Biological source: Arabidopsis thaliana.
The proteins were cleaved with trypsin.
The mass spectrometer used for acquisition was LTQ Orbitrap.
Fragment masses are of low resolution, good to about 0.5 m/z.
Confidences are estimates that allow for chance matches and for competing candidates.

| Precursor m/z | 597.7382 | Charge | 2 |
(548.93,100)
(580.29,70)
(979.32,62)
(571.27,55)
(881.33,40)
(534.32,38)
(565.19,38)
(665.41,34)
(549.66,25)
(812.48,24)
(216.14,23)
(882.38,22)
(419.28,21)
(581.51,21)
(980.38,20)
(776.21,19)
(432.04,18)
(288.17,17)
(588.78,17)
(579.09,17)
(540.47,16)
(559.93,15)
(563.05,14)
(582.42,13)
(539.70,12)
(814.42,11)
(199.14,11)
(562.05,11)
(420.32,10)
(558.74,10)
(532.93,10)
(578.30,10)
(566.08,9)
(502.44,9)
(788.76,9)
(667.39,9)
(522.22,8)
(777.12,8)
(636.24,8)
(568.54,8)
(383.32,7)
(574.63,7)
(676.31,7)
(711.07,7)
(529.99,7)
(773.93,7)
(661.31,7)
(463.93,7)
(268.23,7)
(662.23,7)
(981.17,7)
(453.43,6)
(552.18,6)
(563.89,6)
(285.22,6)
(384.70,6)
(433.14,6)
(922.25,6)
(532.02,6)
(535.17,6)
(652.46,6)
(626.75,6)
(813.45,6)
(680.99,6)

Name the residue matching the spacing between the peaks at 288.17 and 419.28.
Spacing 131.11 -> methionine (M), residue mass 131.04.

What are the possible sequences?
SQS(+79.97)FMDMIR (confidence 0.99)

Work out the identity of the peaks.
548.93 -> precursor-H3PO4²⁺, 979.32 -> y7, 881.33 -> y7-H3PO4, 534.32 -> y4, 665.41 -> y5, 812.48 -> y6, 216.14 -> b2, 882.38 -> y7-H3PO4 M+1, 419.28 -> y3, 980.38 -> y7 M+1, 776.21 -> b6, 432.04 -> b4-H3PO4, 288.17 -> y2, 588.78 -> precursor-H2O²⁺, 199.14 -> b2-NH3, 777.12 -> b6 M+1, 383.32 -> b3, 661.31 -> b5, 285.22 -> b3-H3PO4, 433.14 -> b4-H3PO4 M+1, 922.25 -> b8-H3PO4, 535.17 -> y4 M+1, 813.45 -> y6 M+1

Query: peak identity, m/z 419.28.
What appears at m/z 419.28 is y3, namely the last 3 residues (MIR), charge 1+.